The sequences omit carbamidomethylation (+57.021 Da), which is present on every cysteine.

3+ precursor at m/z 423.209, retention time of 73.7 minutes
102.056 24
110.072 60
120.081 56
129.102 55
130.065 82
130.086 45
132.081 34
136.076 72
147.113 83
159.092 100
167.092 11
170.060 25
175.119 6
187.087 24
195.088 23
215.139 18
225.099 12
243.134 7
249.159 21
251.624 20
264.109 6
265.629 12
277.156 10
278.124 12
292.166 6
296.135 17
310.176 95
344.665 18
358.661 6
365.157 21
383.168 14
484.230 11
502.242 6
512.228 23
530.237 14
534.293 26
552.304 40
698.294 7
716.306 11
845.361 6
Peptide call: TGHSFWEIYK
Confidence: very strong
Alternatives: nothing close
PTMs: none | Backbone bonds with an ion: 7 of 9 | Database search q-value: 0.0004 | Species: Homo sapiens | Observed mass: 1266.605 Da | Order taken from the database: T1-H3
Interpreted peaks:
immonium W	159.092
y(2)	310.176
y(1)	147.113
immonium Y	136.076
immonium H	110.072
immonium F	120.081
y(1)-18	129.102
y(1)-17	130.086
y(4)	552.304
y(4)-18	534.293
immonium E	102.056
int. GH	195.088
b(5)-18	512.228
b(4)-18	365.157
int. IY-28	249.159
int. EI-28	215.139
b(3)	296.135
b(5)	530.237
b(4)	383.168
b(3)-18	278.124
int. HS	225.099
b(6)	716.306
int. GH-28	167.092
int. IY	277.156
b(6)-18	698.294
int. EI	243.134
y(2)-18	292.166
b(6)^2	358.661
b(7)	845.361
a(5)	502.242

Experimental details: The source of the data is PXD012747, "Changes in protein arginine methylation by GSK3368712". The sample under study is from Homo sapiens. Peptides were produced with trypsin as the protease. Ion dissociation was performed by HCD.